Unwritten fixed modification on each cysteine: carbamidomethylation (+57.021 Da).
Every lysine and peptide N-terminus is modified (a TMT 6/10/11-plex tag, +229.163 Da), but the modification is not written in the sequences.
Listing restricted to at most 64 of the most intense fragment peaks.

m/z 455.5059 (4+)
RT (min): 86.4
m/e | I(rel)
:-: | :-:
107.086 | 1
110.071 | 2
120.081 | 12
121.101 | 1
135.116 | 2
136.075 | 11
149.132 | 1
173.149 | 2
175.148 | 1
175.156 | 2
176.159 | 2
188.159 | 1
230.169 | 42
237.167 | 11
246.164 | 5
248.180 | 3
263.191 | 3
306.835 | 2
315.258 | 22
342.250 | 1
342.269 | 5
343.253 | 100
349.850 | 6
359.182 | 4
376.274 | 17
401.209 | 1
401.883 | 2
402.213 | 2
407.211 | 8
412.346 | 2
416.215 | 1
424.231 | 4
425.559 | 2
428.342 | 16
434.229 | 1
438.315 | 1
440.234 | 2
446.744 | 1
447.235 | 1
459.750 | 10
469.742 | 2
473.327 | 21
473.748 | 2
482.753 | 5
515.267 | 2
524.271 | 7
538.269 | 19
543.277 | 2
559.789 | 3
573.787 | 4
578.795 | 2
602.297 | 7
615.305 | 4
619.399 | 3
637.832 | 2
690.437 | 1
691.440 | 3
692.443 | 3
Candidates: {"LLYAFAEATVPK with a calcium ion in place of two protons (+37.947 Da); the site is not settled": "40%"}
Precursor neutral mass: 1817.994 Da
Marked peaks:
immonium F: 120.081
immonium Y: 136.075
intact tag: 230.169
y2^2+: 237.167
a1: 315.258
b1: 343.253
y1: 376.274
a2: 428.342
y6-H2O^2+: 447.235
y2: 473.327
y7-H2O^2+: 482.753
b3: 619.399
b4: 690.437

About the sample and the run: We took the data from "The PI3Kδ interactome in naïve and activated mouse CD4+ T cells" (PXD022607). The sample was obtained from Mus musculus. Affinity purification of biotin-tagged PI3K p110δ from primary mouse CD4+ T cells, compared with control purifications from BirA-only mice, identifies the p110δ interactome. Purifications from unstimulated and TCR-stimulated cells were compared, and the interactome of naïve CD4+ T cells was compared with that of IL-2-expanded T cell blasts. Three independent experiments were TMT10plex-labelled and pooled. Sample conditions: material: CD4+ T cell blasts; extract: streptavidin affinity purification; mixed: p110δ-AviTag vs control pull-down, unstimulated vs TCR-stimulated. Digestion of the proteins employed trypsin. Spectra were acquired by HCD fragmentation; the instrument was Q Exactive Plus.